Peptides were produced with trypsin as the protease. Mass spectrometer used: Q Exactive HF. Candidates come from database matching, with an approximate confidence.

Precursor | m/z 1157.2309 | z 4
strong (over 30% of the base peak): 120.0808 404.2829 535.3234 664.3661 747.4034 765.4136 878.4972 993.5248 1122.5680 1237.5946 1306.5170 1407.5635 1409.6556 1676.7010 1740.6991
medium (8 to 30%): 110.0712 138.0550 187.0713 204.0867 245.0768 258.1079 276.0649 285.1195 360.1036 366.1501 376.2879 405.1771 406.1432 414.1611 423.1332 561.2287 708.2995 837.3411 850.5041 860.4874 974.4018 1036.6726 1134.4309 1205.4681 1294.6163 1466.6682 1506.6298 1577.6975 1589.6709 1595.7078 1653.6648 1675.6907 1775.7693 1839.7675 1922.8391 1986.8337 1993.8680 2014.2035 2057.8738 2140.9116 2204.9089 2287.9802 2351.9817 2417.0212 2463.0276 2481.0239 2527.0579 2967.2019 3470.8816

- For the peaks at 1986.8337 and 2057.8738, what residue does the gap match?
  Gap: 71.0401 | Match: alanine (A) | Residue mass: 71.0371

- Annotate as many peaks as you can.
  285.1195 = y2, 414.1611 = y3, 561.2287 = y4, 708.2995 = y5, 837.3411 = y6, 974.4018 = y7, 1134.4309 = y8, 1205.4681 = y9, 1306.5170 = y10, 1407.5635 = y11, 1506.6298 = y12, 1653.6648 = y13, 1740.6991 = y14, 1839.7675 = y15, 1986.8337 = y16, 2057.8738 = y17, 2204.9089 = y18, 2351.9817 = y19, 2481.0239 = y20, 404.2829 = b1, 535.3234 = b2, 664.3661 = b3, 765.4136 = b4, 878.4972 = b5, 993.5248 = b6, 1122.5680 = b7, 1237.5946 = b8, 1294.6163 = b9, 1466.6682 = b11, 1595.7078 = b12, 1589.6709 = y13-CH4SO, 1676.7010 = y14-CH4SO, 1775.7693 = y15-CH4SO, 1922.8391 = y16-CH4SO, 1993.8680 = y17-CH4SO, 2140.9116 = y18-CH4SO, 2287.9802 = y19-CH4SO, 2417.0212 = y20-CH4SO, 2463.0276 = y20-H2O, 2967.2019 = y24-CH4SO, 747.4034 = b4-H2O, 860.4874 = b5-H2O, 1577.6975 = b12-H2O, 376.2879 = a1, 850.5041 = a5, 187.0713 = internal GE, 245.0768 = internal DE, 258.1079 = internal QE, 276.0649 = internal C(+57.02)D, 360.1036 = internal DED, 366.1501 = internal FM(+15.99)A, 405.1771 = internal FQE, 423.1332 = internal C(+57.02)DF, 110.0712 = imm H, 120.0808 = imm F

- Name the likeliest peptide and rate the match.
  (+304.21)-VMETLDEDGDGEC(+57.02)DFQEFM(+15.99)AFVSM(+15.99)VTTAC(+57.02)HEFFEHE
Certainty: 99%
Alternative assignments: none